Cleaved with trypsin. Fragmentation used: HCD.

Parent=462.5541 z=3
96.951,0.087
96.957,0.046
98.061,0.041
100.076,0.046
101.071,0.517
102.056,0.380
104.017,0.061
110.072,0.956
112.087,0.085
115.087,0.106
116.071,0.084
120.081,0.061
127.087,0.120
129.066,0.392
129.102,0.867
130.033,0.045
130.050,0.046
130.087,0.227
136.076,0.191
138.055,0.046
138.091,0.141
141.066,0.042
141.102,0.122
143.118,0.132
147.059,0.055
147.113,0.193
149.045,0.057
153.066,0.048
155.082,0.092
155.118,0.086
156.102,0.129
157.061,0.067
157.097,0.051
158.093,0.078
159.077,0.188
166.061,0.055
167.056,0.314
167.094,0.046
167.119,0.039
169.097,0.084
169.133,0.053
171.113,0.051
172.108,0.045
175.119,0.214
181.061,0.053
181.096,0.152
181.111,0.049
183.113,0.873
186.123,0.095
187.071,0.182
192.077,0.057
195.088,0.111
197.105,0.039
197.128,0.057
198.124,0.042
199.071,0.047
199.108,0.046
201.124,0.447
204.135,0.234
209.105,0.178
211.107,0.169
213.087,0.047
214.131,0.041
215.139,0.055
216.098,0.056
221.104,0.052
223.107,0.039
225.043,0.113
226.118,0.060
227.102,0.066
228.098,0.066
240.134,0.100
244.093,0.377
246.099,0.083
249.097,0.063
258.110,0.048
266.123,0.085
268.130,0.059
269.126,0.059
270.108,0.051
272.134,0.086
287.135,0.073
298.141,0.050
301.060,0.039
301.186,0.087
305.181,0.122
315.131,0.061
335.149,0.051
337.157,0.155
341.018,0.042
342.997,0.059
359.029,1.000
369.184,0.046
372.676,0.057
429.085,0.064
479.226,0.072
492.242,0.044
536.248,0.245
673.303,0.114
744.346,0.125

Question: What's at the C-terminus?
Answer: Lysine, i.e. K.

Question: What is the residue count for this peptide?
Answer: 14 residues in total.

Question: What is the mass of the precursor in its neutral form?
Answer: By the relation M = (m/z − 1.00728) × 3, M is 1384.640 Da.

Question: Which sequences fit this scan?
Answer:
1) EVGADAVAHGC[Propionamide]TGK (very likely, 90%)

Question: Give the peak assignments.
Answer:
  147.113 y1
  204.135 y2
  305.181 y3
  479.226 y4
  536.248 y5
  673.303 y6
  337.157 y6++
  744.346 y7
  372.676 y7++
  129.102 y1-H2O
  130.087 y1-NH3
  186.123 y2-H2O
  211.107 b2-H2O
  268.130 b3-H2O
  102.056 a1
  201.124 a2
  244.093 int. GAD
  258.110 int. ADA
  266.123 int. AHG
  315.131 int. GADA
  110.072 Imm-H

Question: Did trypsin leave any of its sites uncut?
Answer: The peptide contains none.

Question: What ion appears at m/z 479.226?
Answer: m/z 479.226 corresponds to y4, i.e. the last 4 residues (CTGK), charge 1+.

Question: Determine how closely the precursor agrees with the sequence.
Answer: The m/z should be 462.5541 in theory, so the error is 0.0 ppm.

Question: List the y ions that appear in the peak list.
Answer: y1, y2, y3, y4, y5, y6 and y7.